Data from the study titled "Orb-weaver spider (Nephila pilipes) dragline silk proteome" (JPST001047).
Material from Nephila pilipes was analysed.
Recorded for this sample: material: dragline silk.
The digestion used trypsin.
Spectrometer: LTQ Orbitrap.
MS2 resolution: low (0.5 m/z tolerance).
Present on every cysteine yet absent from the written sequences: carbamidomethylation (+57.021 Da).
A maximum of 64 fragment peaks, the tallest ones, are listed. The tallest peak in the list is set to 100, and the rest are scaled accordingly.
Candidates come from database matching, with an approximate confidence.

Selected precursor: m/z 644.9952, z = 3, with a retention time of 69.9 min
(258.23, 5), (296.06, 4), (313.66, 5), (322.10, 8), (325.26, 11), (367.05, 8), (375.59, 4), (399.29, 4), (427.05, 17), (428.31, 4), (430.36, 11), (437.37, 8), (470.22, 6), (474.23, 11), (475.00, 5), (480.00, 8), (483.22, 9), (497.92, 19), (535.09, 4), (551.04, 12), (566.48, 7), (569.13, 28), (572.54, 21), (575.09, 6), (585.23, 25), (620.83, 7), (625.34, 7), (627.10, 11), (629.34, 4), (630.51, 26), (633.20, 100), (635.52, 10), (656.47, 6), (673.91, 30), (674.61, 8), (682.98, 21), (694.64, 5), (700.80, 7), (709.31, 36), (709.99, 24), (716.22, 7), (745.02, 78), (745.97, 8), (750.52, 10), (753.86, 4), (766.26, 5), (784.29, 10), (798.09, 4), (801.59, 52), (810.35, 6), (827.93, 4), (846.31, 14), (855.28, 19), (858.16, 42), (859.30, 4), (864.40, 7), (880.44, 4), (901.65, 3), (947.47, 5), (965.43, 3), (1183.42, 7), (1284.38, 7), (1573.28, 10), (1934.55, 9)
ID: LSILAASQALTNTPDDM[Oxidation]R (99%)
Molecular formula: C80H137N23O30S
Monoisotopic mass: 1931.9622 Da
Precursor mass error: +0.8 ppm
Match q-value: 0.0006
Residues whose order the peaks leave open: L1-I3, S7-Q8, T11-N12, P14-D16, M17-R18
Fragment annotation:
296.06: b3-H2O
322.10: y2
325.26: y5(2+)
375.59: y6(2+)
427.05: b4
428.31: b9(2+)
470.22: a5
483.22: y8(2+)
569.13: b6
575.09: y10(2+)
630.51: y11-NH3(2+) or y11-H2O(2+)
709.31: y13-H2O(2+)
745.02: y14-H2O(2+) or y14-NH3(2+)
753.86: y14(2+)
766.26: b8-H2O
784.29: b8
801.59: y15-H2O(2+) or y15-NH3(2+)
810.35: y15(2+)
855.28: b9
858.16: y16-H2O(2+) or y16-NH3(2+)
1183.42: b12
1284.38: b13